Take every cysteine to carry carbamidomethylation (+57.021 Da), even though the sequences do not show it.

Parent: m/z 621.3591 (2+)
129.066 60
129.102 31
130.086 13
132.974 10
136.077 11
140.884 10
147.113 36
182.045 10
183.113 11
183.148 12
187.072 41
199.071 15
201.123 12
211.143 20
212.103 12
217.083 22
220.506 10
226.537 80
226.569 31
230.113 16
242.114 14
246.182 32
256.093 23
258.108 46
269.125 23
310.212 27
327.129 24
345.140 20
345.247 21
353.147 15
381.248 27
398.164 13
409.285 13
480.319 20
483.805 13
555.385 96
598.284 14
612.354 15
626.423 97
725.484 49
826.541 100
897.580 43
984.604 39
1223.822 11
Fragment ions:
* 129.066 = b2
* 129.102 = y1-H2O
* 130.086 = y1-NH3
* 147.113 = y1
* 183.113 = internal SL-H2O
* 183.148 = internal PL-CO
* 187.072 = internal GE
* 199.071 = internal ES-H2O
* 201.123 = internal SL
* 211.143 = internal PL
* 217.083 = internal ES
* 230.113 = a3
* 246.182 = y2
* 258.108 = b3
* 310.212 = internal PLV
* 327.129 = b4-H2O
* 345.140 = b4
* 345.247 = y3
* 381.248 = internal APLV
* 398.164 = b5-H2O
* 483.805 = y10-H2O^2
* 555.385 = y5
* 598.284 = b7-H2O
* 612.354 = prec-H2O^2
* 626.423 = y6
* 826.541 = y8
* 897.580 = y9
* 984.604 = y10
Putative IDs: {"AGESASLAPLVVK": 0.99}
Mods: none
Elemental formula: C55H96N14O18
Mass error: +0.8 ppm
Intensity explained: 73%
Backbone bonds with an ion: 9 of 12
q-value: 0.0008

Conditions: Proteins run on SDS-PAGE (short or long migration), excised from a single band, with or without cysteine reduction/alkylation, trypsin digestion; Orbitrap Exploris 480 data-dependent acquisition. Recorded for this sample: material: tomb wall material. The peptides come from proteins digested with trypsin. Recorded with HCD fragmentation (instrument: Orbitrap Exploris 480).